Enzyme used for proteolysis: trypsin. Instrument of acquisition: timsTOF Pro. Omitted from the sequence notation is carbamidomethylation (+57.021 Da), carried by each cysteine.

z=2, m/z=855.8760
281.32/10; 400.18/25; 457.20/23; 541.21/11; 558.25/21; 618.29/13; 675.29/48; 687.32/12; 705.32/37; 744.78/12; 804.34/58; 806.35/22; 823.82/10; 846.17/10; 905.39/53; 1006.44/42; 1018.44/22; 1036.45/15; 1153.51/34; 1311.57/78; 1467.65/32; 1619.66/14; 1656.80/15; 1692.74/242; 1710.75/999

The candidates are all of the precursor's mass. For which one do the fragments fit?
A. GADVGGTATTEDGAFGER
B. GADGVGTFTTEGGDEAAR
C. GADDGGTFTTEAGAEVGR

The answer is B.

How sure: firm, 99%
Annotated peaks: {"precursor": 1710.75, "y13": 1311.57, "y8": 804.34, "y9": 905.39, "y7": 675.29, "y10": 1006.44, "b8": 705.32, "y11": 1153.51, "y15": 1467.65, "b5": 400.18, "b6": 457.20, "b11-H2O": 1018.44, "b9": 806.35, "b7": 558.25, "b11": 1036.45, "y6": 618.29, "b8-H2O": 687.32}